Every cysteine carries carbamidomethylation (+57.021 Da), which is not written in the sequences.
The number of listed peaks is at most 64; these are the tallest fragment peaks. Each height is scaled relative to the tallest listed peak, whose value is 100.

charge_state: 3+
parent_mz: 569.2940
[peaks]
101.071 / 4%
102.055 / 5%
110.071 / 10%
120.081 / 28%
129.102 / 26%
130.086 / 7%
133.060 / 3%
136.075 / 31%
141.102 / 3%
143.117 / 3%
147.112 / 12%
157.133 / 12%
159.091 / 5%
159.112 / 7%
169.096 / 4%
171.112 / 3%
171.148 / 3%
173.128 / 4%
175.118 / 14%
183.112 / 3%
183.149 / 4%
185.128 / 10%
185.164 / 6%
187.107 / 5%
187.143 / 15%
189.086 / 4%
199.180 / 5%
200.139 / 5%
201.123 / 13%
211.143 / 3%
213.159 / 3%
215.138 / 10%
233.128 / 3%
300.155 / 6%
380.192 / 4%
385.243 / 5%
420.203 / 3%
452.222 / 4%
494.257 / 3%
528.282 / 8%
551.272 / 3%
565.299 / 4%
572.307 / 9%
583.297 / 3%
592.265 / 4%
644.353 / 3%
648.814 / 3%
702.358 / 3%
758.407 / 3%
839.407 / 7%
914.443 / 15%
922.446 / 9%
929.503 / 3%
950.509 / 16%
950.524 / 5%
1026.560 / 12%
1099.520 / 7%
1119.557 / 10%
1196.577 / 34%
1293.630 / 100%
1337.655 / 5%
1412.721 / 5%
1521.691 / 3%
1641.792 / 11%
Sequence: IADLPPANPDHIGGYR (confident)
Modifications: none | Monoisotopic mass: 1704.8584 Da | Error: +1.1 ppm | Source protein: Electrogenic aspartate/glutamate antiporter SLC25A12, mitochondrial (SLC25A12, O75746) | Protein positions: 625-640 | Taxon: Homo sapiens | Measured neutral mass: 1704.860 Da
Peaks accounted for: y12+ 1293.630, y11+ 1196.577, imm. Y 136.075, y8+ 914.443, y1+ 175.118, a2+ 157.133, b2+ 185.128, imm. H 110.071, y10+ 1099.520, b3+ 300.155, y4+ 452.222, int. PPAN 380.192, int. LP-CO 183.149, int. PA 169.096, int. PPANPD 592.265, int. PA-CO 141.102, int. IG 171.112, y6+ 702.358, int. IG-CO 143.117, int. LP 211.143

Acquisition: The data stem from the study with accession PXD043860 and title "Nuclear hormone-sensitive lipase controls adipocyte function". The sample was taken from Homo sapiens. Digestion enzyme: trypsin. Acquired on Q Exactive. Multiply charged fragments may be listed at their singly charged m/z, since the data were charge-deconvoluted.